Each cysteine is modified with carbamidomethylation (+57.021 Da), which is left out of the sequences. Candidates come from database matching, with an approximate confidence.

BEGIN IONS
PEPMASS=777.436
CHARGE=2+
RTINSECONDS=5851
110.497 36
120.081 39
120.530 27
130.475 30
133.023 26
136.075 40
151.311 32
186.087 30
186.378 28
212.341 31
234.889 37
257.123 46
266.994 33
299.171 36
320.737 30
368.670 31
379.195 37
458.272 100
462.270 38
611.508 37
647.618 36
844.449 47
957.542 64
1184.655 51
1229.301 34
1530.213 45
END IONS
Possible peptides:
- GQAINLLDTAVPVSR | 90%
Molecular formula: C67H116N20O22
Calculated mass: 1552.8573 Da
Backbone bonds with an ion: 6 of 14
Species: Sparus aurata
Observed mass: 1552.857 Da
Matched peaks: y4 (458.272); y8 (844.449); y9 (957.542); y11 (1184.655); b2 (186.087); b3 (257.123); AIN internal (299.171)

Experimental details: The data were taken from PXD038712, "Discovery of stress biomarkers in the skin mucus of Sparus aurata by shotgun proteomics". Taxon: Sparus aurata. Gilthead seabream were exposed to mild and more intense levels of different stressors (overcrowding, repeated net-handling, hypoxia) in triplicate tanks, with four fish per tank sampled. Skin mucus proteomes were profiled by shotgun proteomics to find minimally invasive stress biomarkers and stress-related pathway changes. Recorded for this sample: material: skin mucus; treatment: hypoxia. Enzyme used for proteolysis: trypsin. The experiment used Q Exactive as its mass spectrometer.